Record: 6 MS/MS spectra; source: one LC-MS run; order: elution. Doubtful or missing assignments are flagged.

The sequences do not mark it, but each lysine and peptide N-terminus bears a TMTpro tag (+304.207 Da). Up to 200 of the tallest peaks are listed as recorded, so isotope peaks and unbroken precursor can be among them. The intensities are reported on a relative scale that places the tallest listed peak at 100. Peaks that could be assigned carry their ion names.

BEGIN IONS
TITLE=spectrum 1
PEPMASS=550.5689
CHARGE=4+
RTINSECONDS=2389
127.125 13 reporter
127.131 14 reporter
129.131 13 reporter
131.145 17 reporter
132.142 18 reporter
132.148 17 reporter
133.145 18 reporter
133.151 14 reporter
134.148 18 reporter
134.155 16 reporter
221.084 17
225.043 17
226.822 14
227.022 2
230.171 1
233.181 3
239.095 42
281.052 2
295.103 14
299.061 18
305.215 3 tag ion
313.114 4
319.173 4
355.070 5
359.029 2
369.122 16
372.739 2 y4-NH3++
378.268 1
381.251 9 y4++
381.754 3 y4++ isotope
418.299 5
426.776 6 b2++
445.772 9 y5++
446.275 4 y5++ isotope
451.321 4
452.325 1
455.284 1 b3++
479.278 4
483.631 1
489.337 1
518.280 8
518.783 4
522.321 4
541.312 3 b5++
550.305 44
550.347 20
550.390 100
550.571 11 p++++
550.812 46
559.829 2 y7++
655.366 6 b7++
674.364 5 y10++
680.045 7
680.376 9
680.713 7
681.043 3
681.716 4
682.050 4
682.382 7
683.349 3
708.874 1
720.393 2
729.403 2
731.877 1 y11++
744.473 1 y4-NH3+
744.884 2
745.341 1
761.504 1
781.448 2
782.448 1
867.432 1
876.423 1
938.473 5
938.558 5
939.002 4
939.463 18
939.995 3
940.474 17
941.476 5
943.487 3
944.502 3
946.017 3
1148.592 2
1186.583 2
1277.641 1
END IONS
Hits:
1) KN[Deamidated]GGDIDEPGKR (confidence 80%)

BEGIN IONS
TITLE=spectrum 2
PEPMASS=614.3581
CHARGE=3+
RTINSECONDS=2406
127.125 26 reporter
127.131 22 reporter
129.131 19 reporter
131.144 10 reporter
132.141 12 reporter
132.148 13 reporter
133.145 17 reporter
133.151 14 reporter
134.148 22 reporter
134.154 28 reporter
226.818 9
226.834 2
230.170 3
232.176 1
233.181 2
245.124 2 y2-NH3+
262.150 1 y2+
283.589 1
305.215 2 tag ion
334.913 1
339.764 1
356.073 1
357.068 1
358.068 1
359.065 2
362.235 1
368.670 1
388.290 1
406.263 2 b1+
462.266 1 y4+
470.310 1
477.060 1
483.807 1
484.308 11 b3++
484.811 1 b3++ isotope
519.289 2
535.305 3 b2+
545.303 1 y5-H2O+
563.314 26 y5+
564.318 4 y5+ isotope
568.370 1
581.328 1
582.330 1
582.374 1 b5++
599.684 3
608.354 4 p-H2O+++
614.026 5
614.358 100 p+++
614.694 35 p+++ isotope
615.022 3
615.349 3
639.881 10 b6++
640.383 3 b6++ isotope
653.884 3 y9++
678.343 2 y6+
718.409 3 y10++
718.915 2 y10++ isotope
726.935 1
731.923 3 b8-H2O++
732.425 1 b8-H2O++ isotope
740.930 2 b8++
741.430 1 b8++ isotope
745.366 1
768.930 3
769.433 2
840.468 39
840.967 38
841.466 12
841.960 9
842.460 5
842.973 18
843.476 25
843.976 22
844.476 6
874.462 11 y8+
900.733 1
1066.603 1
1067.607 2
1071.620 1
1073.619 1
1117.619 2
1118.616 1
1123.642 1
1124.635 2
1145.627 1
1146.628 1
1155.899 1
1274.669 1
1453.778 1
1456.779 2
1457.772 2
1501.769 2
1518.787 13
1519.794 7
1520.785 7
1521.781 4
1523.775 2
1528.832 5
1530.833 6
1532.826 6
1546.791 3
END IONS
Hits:
1) TQ[Deamidated]KPVDTTVSR (confidence 99%)

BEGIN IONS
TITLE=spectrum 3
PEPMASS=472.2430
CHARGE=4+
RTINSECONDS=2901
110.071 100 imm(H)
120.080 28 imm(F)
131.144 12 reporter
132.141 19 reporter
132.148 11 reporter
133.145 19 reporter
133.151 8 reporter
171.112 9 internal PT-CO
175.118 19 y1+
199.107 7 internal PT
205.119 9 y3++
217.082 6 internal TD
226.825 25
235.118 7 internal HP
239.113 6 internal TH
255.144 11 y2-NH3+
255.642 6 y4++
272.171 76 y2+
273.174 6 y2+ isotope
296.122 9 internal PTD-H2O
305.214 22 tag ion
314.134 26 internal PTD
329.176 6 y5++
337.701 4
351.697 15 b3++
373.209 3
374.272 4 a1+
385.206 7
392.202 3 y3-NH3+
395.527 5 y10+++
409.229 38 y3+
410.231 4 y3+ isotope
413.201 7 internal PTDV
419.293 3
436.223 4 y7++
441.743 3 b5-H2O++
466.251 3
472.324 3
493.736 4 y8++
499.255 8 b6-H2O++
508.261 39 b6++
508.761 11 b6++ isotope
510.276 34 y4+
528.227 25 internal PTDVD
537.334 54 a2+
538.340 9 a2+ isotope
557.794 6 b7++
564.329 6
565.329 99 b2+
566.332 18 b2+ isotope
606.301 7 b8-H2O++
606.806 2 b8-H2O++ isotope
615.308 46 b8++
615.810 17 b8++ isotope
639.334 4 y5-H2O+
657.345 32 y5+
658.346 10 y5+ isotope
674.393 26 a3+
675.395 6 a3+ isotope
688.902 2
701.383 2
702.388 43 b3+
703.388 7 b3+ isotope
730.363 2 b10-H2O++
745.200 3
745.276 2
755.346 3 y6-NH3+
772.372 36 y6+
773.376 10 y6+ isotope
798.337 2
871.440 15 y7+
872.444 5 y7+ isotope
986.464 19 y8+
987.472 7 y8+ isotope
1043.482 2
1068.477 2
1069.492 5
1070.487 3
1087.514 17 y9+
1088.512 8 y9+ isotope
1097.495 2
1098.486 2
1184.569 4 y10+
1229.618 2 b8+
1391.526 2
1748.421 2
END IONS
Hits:
1) PYHPTDVDFTHPR (confidence 99%)

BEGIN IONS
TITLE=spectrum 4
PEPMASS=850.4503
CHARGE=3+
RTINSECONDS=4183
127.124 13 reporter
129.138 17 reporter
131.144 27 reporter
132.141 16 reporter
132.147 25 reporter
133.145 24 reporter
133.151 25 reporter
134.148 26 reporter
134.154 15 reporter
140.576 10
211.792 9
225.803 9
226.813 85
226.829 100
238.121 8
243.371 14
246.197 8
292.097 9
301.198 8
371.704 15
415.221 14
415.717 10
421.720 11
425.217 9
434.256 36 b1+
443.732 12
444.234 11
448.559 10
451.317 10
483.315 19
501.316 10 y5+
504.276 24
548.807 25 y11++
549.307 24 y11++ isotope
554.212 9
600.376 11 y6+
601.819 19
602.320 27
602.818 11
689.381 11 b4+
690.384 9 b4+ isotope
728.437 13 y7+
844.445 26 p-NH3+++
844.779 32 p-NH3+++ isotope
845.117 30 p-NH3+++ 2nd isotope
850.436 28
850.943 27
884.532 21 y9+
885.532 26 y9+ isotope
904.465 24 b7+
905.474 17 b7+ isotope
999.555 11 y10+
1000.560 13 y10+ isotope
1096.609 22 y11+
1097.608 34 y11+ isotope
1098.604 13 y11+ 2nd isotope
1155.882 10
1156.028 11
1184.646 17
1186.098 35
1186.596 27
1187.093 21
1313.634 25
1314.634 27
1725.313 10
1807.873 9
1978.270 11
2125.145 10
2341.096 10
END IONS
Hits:
1) EPGTASGLNAYSPN[Deamidated]GVQVGLGVR via the M+1 peak (confidence 90%)

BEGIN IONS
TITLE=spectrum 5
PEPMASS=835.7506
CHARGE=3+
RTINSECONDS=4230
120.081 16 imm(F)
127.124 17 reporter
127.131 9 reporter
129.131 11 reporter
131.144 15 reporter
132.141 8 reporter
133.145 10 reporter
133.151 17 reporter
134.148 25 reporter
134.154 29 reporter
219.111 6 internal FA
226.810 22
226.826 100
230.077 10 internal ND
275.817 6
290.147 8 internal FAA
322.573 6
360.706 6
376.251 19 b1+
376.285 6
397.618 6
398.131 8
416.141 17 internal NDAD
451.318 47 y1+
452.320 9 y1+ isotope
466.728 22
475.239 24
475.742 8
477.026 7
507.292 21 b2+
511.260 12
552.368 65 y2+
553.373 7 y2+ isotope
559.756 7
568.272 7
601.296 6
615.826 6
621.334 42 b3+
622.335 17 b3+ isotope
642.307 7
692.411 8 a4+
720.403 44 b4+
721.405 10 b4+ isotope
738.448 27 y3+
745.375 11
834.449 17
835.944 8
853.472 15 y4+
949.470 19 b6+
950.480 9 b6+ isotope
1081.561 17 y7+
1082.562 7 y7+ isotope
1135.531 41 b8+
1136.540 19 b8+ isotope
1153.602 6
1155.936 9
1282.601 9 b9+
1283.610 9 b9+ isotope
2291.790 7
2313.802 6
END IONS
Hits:
1) AMNVNDADFAAGGNDWTK (confidence 99%)

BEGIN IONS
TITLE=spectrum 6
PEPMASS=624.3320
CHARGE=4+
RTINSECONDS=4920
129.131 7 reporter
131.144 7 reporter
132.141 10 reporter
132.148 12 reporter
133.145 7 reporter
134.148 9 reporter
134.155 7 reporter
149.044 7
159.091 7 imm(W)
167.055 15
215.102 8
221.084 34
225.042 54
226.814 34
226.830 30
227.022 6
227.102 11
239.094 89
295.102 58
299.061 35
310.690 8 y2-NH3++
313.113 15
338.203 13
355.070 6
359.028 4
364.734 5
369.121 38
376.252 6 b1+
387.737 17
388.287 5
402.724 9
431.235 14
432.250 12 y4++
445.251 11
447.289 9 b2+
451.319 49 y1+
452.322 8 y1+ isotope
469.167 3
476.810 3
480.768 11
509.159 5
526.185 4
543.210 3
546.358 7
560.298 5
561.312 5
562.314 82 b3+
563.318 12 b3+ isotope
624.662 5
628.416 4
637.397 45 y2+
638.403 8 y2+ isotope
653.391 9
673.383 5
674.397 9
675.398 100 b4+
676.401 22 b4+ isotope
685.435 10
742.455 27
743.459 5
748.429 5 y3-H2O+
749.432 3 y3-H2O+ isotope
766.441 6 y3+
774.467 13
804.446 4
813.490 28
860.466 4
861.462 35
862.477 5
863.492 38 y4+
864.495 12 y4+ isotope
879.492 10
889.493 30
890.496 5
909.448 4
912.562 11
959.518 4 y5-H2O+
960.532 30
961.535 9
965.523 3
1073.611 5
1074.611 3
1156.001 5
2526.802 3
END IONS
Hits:
1) AADLIDALGQEN[Deamidated]NPEWK via the M+1 peak (confidence 45%)
2) AADLIDALGQENN[Deamidated]PEWK via the M+1 peak (confidence 30%)
3) AADLIDALGQ[Deamidated]ENNPEWK via the M+1 peak (confidence 15%)

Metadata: Proteolysis was carried out with trypsin. Data acquired on Orbitrap Fusion Lumos.